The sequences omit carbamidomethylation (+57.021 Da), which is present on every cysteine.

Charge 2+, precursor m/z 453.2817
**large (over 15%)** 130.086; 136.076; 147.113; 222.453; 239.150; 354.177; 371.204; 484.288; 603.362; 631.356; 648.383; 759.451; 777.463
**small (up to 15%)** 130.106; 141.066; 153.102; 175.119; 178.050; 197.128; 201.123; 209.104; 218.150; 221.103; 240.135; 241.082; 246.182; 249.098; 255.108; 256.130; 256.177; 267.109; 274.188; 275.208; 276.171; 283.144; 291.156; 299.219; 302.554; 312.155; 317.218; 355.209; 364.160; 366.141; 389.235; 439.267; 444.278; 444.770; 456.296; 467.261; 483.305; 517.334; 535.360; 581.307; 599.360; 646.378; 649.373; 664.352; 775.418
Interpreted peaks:
ion	m/z
y1	147.113
y2	275.208
y4	535.360
b2	256.177
b3	371.204
b4	484.288
b5	631.356
b6	759.451
y1-NH3	130.086
b2-NH3	239.150
b3-NH3	354.177
b4-NH3	467.261
a4	456.296
a5	603.362
p-H2O^2+	444.278
p-NH3^2+	444.770
FK internal	276.171
Putative IDs:
  VRDLFKK | 0.95
Mods: none
Molecular formula: C42H72N12O10
Calculated monoisotopic mass: 904.5494 Da
Intensity explained: 60%
Neutral mass: 904.549 Da

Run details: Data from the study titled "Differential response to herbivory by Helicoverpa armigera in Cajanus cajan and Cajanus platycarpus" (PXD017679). Derived from Cajanus cajan. Leaf proteomes of pod borer susceptible Cajanus cajan and resistant wild relative Cajanus platycarpus are compared after Helicoverpa armigera herbivory. The design likely includes control and herbivore-fed leaves at time points such as 96 h. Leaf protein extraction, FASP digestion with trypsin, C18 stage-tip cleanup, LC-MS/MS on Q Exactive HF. Conditions of this sample: material: leaf. Proteolysis was carried out with trypsin. The instrument in this experiment was Q Exactive HF.